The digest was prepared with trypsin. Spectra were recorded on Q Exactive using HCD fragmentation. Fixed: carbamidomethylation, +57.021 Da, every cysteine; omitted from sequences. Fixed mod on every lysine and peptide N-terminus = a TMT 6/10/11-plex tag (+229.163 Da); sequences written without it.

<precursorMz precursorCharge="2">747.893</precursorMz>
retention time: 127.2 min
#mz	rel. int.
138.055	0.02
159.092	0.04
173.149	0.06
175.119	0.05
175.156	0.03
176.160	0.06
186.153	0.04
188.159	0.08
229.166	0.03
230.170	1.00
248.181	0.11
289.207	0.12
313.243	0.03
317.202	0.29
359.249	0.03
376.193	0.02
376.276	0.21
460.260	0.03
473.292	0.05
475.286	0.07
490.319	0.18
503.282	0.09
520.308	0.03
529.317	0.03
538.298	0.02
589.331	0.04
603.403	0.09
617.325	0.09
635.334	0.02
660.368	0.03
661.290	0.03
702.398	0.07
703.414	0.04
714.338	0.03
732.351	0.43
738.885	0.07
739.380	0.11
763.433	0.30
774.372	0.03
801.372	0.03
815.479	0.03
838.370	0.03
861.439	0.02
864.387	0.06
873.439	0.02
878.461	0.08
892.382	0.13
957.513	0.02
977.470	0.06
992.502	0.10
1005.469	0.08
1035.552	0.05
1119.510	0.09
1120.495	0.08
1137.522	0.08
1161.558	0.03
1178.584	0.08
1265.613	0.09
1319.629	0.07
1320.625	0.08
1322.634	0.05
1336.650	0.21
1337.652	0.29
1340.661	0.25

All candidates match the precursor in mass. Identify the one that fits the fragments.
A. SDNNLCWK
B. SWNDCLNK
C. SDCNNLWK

Answer: B
b and y ions matched to peaks: 4 for A, 14 for B and 4 for C.

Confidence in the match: 0.99
Annotated peaks: 230.17 intact tag | 732.35 b4 | 763.43 y4 | 317.20 b1 | 376.28 y1 | 490.32 y2 | 892.38 b5 | 289.21 a1 | 739.38 precursor-NH3 2+ | 992.50 y6 | 1119.51 b7 | 503.28 b2 | 617.33 b3 | 603.40 y3 | 878.46 y5 | 1178.58 y7 | 1005.47 b6 | 475.29 a2 | 738.89 precursor-H2O 2+ | 977.47 a6 | 864.39 a5 | 473.29 y2-NH3 | 589.33 a3 | 159.09 imm W | 359.25 y1-NH3 | 1161.56 y7-NH3 | 714.34 b4-H2O | 861.44 y5-NH3